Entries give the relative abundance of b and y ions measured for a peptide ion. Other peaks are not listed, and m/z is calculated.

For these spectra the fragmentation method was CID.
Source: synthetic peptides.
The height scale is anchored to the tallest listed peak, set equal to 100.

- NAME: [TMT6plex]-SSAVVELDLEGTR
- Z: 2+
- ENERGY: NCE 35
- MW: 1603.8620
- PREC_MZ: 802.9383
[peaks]
317.202 (8) = b1
333.188 (18) = y3
345.674 (2) = y6++
404.234 (8) = b2
462.231 (3) = y4
475.271 (25) = b3
574.340 (34) = b4
575.315 (100) = y5
601.325 (1) = y11++
673.408 (34) = b5
690.342 (8) = y6
915.535 (13) = b7
932.468 (15) = y8
1030.562 (90) = b8
1031.537 (44) = y9
1130.605 (13) = y10
1143.646 (11) = b9
1201.642 (9) = y11
1272.688 (22) = b10
1288.674 (12) = y12
1329.710 (3) = b11
1430.758 (7) = b12

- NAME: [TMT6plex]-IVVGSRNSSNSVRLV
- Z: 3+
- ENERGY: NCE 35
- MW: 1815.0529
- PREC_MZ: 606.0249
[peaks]
231.170 (1) = y2
343.254 (6) = b1
344.211 (1) = y6++
387.271 (2) = y3
421.276 (4) = b6++
442.323 (7) = b2
478.298 (3) = b7++
486.340 (3) = y4
488.265 (1) = y9++
521.814 (2) = b8++
541.391 (7) = b3
565.330 (2) = b9++
566.315 (4) = y10++
573.372 (100) = y5
598.413 (3) = b4
622.351 (4) = b10++
638.342 (3) = y12++
665.867 (13) = b11++
685.445 (3) = b5
687.415 (9) = y6
715.402 (6) = b12++
737.410 (20) = y14++
774.447 (4) = y7
841.546 (4) = b6
861.479 (4) = y8
975.522 (4) = y9

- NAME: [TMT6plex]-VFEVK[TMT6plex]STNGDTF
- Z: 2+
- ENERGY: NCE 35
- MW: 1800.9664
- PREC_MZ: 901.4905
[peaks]
329.239 (6) = b1
476.307 (4) = b2
574.858 (3) = b6++
605.350 (13) = b3
625.381 (4) = b7++
682.403 (15) = b8++
704.418 (6) = b4
710.914 (4) = b9++
741.305 (1) = y7
768.427 (100) = b10++
818.951 (20) = b11++
1061.676 (7) = b5
1098.563 (9) = y8
1148.708 (2) = b6
1197.631 (8) = y9
1249.756 (1) = b7
1326.674 (4) = y10
1473.742 (12) = y11

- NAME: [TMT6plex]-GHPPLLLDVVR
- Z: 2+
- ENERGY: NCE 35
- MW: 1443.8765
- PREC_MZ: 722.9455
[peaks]
274.187 (1) = y2
287.192 (11) = b1
301.187 (1) = y5++
366.224 (2) = b5++
373.256 (19) = y3
414.271 (1) = y7++
422.766 (5) = b6++
424.251 (43) = b2
488.283 (2) = y4
511.324 (6) = y9++
521.303 (3) = b3
536.821 (18) = b8++
579.853 (2) = y10++
586.355 (9) = b9++
601.367 (3) = y5
618.356 (1) = b4
635.890 (3) = b10++
731.440 (2) = b5
827.535 (3) = y7
844.524 (3) = b6
924.588 (12) = y8
957.608 (3) = b7
1021.640 (100) = y9
1072.635 (25) = b8
1158.699 (7) = y10
1171.704 (3) = b9
1270.772 (8) = b10

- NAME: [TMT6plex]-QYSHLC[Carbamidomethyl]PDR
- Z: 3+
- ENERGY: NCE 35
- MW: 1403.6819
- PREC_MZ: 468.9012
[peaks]
175.119 (39) = y1
274.118 (14) = y4++
290.146 (4) = y2
330.660 (8) = y5++
358.229 (16) = b1
373.195 (100) = b4++
387.199 (57) = y3
399.190 (26) = y6++
429.737 (45) = b5++
442.706 (18) = y7++
509.753 (57) = b6++
521.292 (16) = b2
524.237 (6) = y8++
547.229 (94) = y4
558.279 (10) = b7++
608.324 (56) = b3
615.792 (79) = b8++
660.313 (74) = y5
745.383 (35) = b4
797.372 (7) = y6
858.467 (9) = b5
1018.498 (1) = b6

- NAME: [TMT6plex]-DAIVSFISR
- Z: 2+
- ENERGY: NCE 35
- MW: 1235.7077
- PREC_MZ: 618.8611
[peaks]
175.119 (2) = y1
261.655 (1) = y4++
262.151 (2) = y2
345.197 (18) = b1
375.235 (2) = y3
416.234 (13) = b2
446.766 (1) = y8++
522.303 (4) = y4
529.318 (21) = b3
609.336 (100) = y5
628.387 (9) = b4
708.404 (16) = y6
715.419 (12) = b5
821.488 (12) = y7
862.487 (17) = b6
892.525 (26) = y8
975.571 (14) = b7
1062.603 (15) = b8

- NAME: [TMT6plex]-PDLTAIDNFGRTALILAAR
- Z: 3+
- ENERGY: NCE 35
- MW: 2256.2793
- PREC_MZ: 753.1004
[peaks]
317.193 (1) = y3
430.277 (3) = y4
442.250 (19) = b2
521.330 (1) = y10++
543.361 (4) = y5
555.334 (4) = b3
594.864 (3) = y11++
651.886 (100) = y12++
656.382 (9) = b4
709.399 (6) = y13++
715.385 (8) = b11++
727.419 (15) = b5
765.941 (2) = y14++
801.460 (9) = y15++
828.530 (10) = y8
840.503 (7) = b6
851.984 (7) = y16++
857.970 (17) = b14++
908.526 (48) = y17++
914.512 (22) = b15++
955.530 (37) = b7
966.039 (4) = y18++
971.054 (12) = b16++
1006.573 (14) = b17++
1041.653 (12) = y10
1069.573 (3) = b8
1216.641 (1) = b9

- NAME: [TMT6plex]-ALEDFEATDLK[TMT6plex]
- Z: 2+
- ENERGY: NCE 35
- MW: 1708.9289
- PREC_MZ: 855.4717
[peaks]
301.207 (12) = b1
376.276 (18) = y1
414.291 (13) = b2
489.360 (100) = y2
543.334 (20) = b3
604.387 (10) = y3
658.361 (96) = b4
705.434 (16) = y4
776.472 (37) = y5
805.429 (16) = b5
905.514 (13) = y6
934.472 (37) = b6
1005.509 (17) = b7
1052.583 (72) = y7
1106.557 (6) = b8
1167.609 (24) = y8
1221.584 (90) = b9
1296.652 (14) = y9
1334.668 (10) = b10
1409.736 (12) = y10

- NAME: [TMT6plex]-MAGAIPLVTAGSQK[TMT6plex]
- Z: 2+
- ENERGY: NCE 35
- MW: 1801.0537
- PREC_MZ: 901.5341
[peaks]
361.211 (5) = b1
376.276 (4) = y1
432.248 (6) = b2
489.269 (11) = b3
504.334 (2) = y2
560.306 (51) = b4
591.366 (3) = y3
648.388 (9) = y4
673.390 (66) = b5
719.425 (7) = y5
820.473 (16) = y6
883.527 (6) = b7
919.541 (5) = y7
982.596 (7) = b8
1032.625 (2) = y8
1083.643 (3) = b9
1129.678 (100) = y9
1154.681 (2) = b10
1242.762 (8) = y10
1298.734 (1) = b12
1313.799 (3) = y11
1370.820 (6) = y12
1426.793 (2) = b13
1441.858 (7) = y13

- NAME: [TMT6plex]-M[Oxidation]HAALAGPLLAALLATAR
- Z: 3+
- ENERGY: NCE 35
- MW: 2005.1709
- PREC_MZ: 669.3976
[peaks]
246.156 (4) = y2
293.154 (2) = b3++
328.673 (6) = b4++
347.204 (15) = y3
377.206 (3) = b1
385.215 (5) = b5++
418.241 (44) = y4
420.734 (23) = b6++
449.244 (16) = b7++
497.771 (2) = b8++
506.829 (1) = y10++
514.265 (1) = b2
531.325 (24) = y5
554.313 (36) = b9++
555.356 (40) = y11++
583.866 (9) = y12++
585.302 (5) = b3
610.855 (60) = b10++
644.409 (17) = y6
646.373 (86) = b11++
656.339 (9) = b4
681.892 (47) = b12++
715.446 (31) = y7
738.434 (100) = b13++
769.423 (5) = b5
786.483 (38) = y8
794.976 (91) = b14++
815.494 (2) = y17++
830.495 (62) = b15++
840.460 (8) = b6
881.018 (18) = b16++
897.481 (11) = b7
899.567 (12) = y9
916.537 (6) = b17++
994.534 (3) = b8
1012.651 (2) = y10
1107.618 (2) = b9
1109.704 (5) = y11
1166.726 (9) = y12

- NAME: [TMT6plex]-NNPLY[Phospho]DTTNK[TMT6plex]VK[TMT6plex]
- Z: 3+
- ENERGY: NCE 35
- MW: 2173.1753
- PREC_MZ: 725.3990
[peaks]
344.213 (14) = b1
376.276 (22) = y1
416.805 (11) = y3++
458.256 (37) = b2
473.826 (13) = y4++
475.344 (15) = y2
524.350 (13) = y5++
555.309 (2) = b3
574.874 (100) = y6++
632.387 (7) = y7++
668.393 (11) = b4
753.902 (5) = y8++
810.444 (20) = y9++
832.602 (5) = y3
850.426 (29) = b10++
858.971 (75) = y10++
899.961 (25) = b11++
911.423 (4) = b5
915.992 (10) = y11++
946.645 (16) = y4
1026.449 (43) = b6
1047.693 (2) = y5
1127.497 (1) = b7
1148.740 (2) = y6
1263.767 (2) = y7
1342.588 (3) = b9